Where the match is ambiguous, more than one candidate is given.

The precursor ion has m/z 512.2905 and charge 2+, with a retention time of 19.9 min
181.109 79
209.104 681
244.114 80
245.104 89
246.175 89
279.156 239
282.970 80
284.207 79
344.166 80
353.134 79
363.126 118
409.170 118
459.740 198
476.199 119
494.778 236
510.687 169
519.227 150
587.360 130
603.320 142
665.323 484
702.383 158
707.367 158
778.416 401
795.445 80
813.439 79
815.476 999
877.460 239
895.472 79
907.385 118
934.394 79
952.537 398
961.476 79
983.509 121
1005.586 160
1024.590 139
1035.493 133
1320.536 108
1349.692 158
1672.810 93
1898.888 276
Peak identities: a2 181.109, b2 209.104, y2 246.175, y5 587.360, b6 665.323, y6 702.383, b7 778.416, y7 815.476, b8 877.460, y8 952.537
Proposed peptides:
1. AHLDEVIVK (99%)
Calculated monoisotopic mass: 1022.5760 Da; Mass error: -9.4 ppm; Explained intensity: 49%; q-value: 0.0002; Neutral mass: 1022.566 Da; Residues whose order the peaks leave open: E5-V6

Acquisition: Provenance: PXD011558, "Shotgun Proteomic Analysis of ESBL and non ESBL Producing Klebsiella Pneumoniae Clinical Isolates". This one is from Klebsiella pneumoniae subsp. pneumoniae KP5-1. For digestion, trypsin was used. The spectra were recorded on TripleTOF 5600.